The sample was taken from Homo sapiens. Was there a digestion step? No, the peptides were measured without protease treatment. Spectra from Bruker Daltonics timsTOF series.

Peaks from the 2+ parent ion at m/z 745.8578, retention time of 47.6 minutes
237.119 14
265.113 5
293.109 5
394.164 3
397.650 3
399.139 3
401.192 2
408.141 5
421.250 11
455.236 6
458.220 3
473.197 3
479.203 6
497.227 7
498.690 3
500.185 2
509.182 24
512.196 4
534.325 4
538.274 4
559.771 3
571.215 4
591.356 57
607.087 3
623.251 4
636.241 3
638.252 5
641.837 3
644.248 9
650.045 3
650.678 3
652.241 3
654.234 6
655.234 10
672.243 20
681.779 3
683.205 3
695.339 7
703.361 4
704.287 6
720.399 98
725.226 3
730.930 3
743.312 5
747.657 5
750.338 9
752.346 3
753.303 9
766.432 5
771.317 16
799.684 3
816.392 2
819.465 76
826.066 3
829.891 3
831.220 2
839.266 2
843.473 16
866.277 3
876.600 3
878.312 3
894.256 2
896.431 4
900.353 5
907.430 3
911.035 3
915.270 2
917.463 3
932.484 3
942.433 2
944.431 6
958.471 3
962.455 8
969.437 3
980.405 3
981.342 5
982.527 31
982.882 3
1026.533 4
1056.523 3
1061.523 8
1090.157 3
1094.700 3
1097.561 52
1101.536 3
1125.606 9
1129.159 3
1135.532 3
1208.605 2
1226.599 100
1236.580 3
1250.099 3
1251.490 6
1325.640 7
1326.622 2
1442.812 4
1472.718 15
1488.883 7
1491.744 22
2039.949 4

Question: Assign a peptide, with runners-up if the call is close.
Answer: {"TYEDYVEGLRVF": "almost certain, 99%"}

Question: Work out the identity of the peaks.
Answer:
421.25	y3
534.33	y4
591.36	y5
720.40	y6
819.47	y7
982.53	y8
1097.56	y9
695.34	y11^2
265.11	b2
394.16	b3
509.18	b4
672.24	b5
771.32	b6
900.35	b7
1325.64	b11
703.36	y6-NH3
1208.61	y10-H2O
654.23	b5-H2O
753.30	b6-H2O
237.12	a2
644.25	a5
743.31	a6
293.11	int. YE
408.14	int. YED
1326.62	b11 iso1

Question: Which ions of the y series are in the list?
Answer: y3, y4, y5, y6, y7, y8, y9 and y11.

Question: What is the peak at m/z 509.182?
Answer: The signal at m/z 509.182 is annotated b4: the first 4 residues (TYED), charge 1+.

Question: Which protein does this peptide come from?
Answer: Myosin light polypeptide 6 (MYL6, P60660), residues 85 to 96.